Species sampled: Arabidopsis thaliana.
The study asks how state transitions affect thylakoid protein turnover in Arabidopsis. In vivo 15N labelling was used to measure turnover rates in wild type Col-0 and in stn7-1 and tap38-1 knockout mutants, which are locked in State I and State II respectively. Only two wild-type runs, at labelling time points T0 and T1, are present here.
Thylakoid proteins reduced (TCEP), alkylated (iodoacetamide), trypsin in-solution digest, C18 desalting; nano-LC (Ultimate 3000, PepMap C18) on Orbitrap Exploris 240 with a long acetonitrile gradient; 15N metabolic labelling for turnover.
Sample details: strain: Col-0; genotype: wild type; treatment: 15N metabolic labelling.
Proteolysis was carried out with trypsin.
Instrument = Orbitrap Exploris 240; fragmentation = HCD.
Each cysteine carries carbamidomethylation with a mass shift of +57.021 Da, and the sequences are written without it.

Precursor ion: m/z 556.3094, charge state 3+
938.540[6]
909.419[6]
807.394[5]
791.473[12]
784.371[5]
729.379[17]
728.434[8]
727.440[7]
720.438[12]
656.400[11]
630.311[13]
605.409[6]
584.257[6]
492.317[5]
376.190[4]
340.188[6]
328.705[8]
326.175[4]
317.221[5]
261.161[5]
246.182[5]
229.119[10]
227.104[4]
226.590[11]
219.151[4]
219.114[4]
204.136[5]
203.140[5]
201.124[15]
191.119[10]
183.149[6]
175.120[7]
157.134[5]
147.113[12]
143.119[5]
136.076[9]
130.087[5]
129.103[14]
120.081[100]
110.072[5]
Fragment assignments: y1 at 147.113 | y2 at 246.182 | y4 at 492.317 | y5 at 605.409 | y6 at 720.438 | y7 at 791.473 | y8 at 938.540 | b6 at 630.311 | b7 at 729.379 | y1-H2O at 129.103 | y1-NH3 at 130.087 | internal FA-CO at 191.119 | internal DL-CO at 201.124 | internal FA at 219.114 | internal DL at 229.119 | internal LF at 261.161 | internal DLF at 376.190 | F immonium at 120.081
Match: KLEDSGVFADLFVVK [99%]
Chemical formula: C78H123N17O23
Calculated monoisotopic mass: 1665.8978 Da
Matched intensity: 65%
Bonds covered: 8 of 14
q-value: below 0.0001
Observed mass: 1665.906 Da
Order taken from the database: K1-G6, F12-V13